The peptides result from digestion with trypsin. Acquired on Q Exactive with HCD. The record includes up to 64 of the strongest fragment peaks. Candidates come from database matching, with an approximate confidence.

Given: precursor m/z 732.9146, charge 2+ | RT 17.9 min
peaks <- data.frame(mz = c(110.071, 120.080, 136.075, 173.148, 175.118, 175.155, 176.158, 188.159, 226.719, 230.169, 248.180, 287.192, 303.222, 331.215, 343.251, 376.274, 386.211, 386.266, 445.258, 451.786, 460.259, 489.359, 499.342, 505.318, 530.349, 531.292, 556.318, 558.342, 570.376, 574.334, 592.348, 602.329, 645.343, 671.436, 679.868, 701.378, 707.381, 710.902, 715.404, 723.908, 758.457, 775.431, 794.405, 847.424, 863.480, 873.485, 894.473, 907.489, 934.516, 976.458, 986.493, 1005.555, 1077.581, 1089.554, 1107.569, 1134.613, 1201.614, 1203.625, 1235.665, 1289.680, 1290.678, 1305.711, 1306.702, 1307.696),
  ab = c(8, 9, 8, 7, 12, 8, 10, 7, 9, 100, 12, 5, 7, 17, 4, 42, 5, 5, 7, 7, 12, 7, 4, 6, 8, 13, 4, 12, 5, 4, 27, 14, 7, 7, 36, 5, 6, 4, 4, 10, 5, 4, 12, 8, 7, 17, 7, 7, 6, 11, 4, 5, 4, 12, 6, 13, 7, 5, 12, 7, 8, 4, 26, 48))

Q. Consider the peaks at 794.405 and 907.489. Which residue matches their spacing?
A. The two peaks differ by 113.084; this matches leucine or isoleucine (L/I), residue mass 113.084.

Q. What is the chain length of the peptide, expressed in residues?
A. Residue count: 10.

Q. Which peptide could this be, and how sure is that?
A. (+229.16)-TGGLLSDSEK(+229.16)
Confidence in the match: 0.99

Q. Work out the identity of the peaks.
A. 230.169 cleaved tag; 376.274 y1; 592.348 y3; 873.485 b7; 331.215 b1; 1134.613 y9; 794.405 y5; 558.342 b4; 1089.554 b9; 723.908 p-H2O++; 530.349 a4; 907.489 y6; 303.222 a1; 445.258 b3; 707.381 y4; 505.318 y2; 758.457 b6; 574.334 y3-H2O

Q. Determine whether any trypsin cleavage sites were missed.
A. Missed cleavages: none.

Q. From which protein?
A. Transcription initiation factor TFIID subunit 5 (TAF5, Q6S7B0), residues 243 to 252 (other genes whose proteins hold it: 2).

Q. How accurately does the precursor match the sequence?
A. A theoretical m/z of 732.9191 puts the error at -6.2 ppm.

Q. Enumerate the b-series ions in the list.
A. b1, b3, b4, b6, b7 and b9.